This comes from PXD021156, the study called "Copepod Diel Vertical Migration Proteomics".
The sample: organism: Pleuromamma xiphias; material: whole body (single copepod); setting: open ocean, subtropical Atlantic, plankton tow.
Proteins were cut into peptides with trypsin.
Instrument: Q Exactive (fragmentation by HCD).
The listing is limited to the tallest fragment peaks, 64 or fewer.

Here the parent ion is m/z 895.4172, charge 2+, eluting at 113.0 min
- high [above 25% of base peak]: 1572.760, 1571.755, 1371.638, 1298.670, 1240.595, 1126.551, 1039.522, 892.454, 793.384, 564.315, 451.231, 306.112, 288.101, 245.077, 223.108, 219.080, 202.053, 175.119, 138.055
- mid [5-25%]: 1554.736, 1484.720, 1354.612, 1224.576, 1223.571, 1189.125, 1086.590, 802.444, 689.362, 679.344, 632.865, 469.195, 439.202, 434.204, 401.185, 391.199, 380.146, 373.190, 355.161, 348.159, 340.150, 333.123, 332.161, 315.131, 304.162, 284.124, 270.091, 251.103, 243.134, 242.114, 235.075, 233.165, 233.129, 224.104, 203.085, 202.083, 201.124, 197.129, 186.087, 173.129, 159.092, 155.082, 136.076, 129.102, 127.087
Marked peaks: 175.119 is y1 +R; 304.162 is y2 +E; 451.231 is y3 +F; 564.315 is y4 +I; 679.344 is y5 +D; 793.384 is y6 +N; 892.454 is y7 +V; 1039.522 is y8 +F; 1126.551 is y9 +S; 1240.595 is y10 +N; 1371.638 is y11 +M; 1484.720 is y12 +I; 1571.755 is y13 +S; 219.080 is b2 +AM[+15.9949]; 306.112 is b3 +S; 434.204 is y3-NH3; 1223.571 is y10-NH3; 1354.612 is y11-NH3; 1554.736 is y13-NH3; 155.082 is b2-CH4SO; 242.114 is b3-CH4SO; 288.101 is b3-H2O; 401.185 is b4-H2O; 173.129 is int(SI-CO); 201.124 is int(SI); 202.083 is int(NS); 235.075 is int(M[+15.9949]S); 333.123 is int(MNS); 348.159 is int(M[+15.9949]SI); 1572.760 is y13 M+1
Sequence: AM[+15.9949]SIMNSFVNDIFER - 99%
Modifications: oxidation on M2
Formula: C77H120N20O25S2
Theoretical neutral mass: 1788.8175 Da
Explained intensity: 64%
Bonds covered: 13 of 14
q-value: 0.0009
Precursor neutral mass: 1788.820 Da
Stretches of unproven order: A1-M2